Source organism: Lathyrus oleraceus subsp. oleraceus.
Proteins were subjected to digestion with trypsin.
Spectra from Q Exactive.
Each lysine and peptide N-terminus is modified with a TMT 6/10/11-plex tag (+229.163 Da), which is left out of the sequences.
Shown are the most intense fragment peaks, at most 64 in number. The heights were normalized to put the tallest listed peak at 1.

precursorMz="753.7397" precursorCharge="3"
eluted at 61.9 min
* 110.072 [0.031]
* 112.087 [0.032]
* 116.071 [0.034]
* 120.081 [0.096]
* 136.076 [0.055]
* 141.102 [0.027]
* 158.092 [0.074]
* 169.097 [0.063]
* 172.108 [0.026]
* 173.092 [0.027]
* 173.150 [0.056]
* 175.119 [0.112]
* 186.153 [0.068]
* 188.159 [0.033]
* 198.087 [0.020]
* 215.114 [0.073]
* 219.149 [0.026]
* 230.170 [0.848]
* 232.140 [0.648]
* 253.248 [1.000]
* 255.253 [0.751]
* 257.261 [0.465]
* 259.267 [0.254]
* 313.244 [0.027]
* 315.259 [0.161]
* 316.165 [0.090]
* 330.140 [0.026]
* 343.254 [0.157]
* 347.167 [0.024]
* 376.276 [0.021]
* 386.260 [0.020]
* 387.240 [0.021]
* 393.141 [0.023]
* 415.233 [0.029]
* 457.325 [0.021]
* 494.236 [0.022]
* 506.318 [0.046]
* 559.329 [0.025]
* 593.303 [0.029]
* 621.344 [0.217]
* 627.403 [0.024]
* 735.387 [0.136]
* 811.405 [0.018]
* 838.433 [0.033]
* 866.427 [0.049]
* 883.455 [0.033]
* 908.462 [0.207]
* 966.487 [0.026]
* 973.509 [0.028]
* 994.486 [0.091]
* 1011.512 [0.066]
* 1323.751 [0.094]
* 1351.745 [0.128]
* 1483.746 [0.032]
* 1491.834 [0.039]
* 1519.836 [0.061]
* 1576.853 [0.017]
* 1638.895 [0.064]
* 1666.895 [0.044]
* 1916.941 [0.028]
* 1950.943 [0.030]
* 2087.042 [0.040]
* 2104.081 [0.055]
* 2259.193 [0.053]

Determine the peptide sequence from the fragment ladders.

The uncharged mass of the precursor at m/z 753.7397 (3+) is 2258.197 Da.

y series read C-terminus first; origin at water plus a proton (19.018):
y1 175.119: +156.101 = R
y2 232.140: +57.021 = G
y3 347.167: +115.027 = D
y4 494.236: +147.069 = F
y5 593.303: +99.067 = V
y7 811.405: +218.102 = possibly A + F (order not shown)
y8 908.462: +97.057 = P
y? 1916.941: +1008.479 = unidentified residues
From the end of the y ladder to the whole peptide (MH+): 342.26 = L/I with the terminal +229.16

b-ion series, N-terminus onward, starting at 1.007 (a proton):
b1 343.254: +342.247 = L/I with the terminal +229.16
b2 506.318: +163.064 = Y
b3 621.344: +115.026 = D
b4 735.387: +114.043 = N
b5 866.427: +131.040 = M
b6 994.486: +128.059 = Q
b7 1351.745: +357.259 = K(+229.16)
b9 1519.836: +168.091 = possibly A + P (order not shown)
b10 1666.895: +147.059 = F

Between the cleavages of b 1519.836 and y 811.405, by the precursor mass: 71.03 = A

For the matched peptide, IYDNMQKPAFVFDGR, the calculated mass is 2258.192 Da. Caveat: nothing in these steps tells L from I.

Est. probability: 0.99
Peak labels:
112.09 → immonium R-NH3
120.08 → immonium F
136.08 → immonium Y
158.09 → y1-NH3
175.12 → y1
215.11 → y2-NH3
230.17 → whole tag
232.14 → y2
315.26 → a1
316.17 → internal PAF
330.14 → y3-NH3
343.25 → b1
347.17 → y3
393.14 → internal YDN
415.23 → internal PAFV
494.24 → y4
506.32 → b2
593.30 → y5
621.34 → b3
735.39 → b4
811.41 → y7
838.43 → a5
866.43 → b5
908.46 → y8
966.49 → a6
994.49 → b6
1323.75 → a7
1351.75 → b7
1491.83 → a9
1519.84 → b9
1666.90 → b10
1916.94 → y14
2259.19 → parent